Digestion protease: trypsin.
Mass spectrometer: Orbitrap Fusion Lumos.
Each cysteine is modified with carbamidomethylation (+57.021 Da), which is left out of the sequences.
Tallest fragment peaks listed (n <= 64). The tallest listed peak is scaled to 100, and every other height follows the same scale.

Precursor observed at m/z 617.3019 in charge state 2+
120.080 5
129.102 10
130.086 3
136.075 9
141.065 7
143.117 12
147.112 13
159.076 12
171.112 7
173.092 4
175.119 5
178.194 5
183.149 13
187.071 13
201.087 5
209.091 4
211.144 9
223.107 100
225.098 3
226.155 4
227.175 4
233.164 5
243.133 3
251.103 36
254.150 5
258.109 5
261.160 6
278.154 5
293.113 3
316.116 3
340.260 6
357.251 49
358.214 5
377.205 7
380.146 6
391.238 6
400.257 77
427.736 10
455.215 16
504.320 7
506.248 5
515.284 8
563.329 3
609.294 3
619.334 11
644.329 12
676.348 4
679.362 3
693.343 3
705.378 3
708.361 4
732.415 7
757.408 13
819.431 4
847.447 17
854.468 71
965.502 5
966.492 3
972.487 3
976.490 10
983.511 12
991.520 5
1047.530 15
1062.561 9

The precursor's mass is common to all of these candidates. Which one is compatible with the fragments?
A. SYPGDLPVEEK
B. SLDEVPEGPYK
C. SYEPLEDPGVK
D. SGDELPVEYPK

C
Matched ions (b and y): 3 for A, 1 for B, 10 for C and 1 for D.

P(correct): 0.99
Assigned peaks: {"223.107": "a2", "400.257": "y4", "854.468": "y8", "251.103": "b2", "455.215": "PLED internal", "183.149": "PL-CO internal", "757.408": "y7", "147.112": "y1", "644.329": "y6", "983.511": "y9", "129.102": "y1-H2O", "427.736": "y8²⁺", "136.075": "imm(Y)", "211.144": "PL internal", "515.284": "y5", "380.146": "b3", "965.502": "y9-H2O", "254.150": "PGV internal", "130.086": "y1-NH3", "293.113": "YE internal", "966.492": "y9-NH3", "243.133": "LE internal"}
Likely co-fragmented peptide: GEAEDILETEK, charge 2, m/z 617.29; its peaks: b2 187.071, b3 258.109, y3 377.205, y4 506.248, y5 619.334, y6 732.415, y7 847.447, y8 976.490, y9 1047.530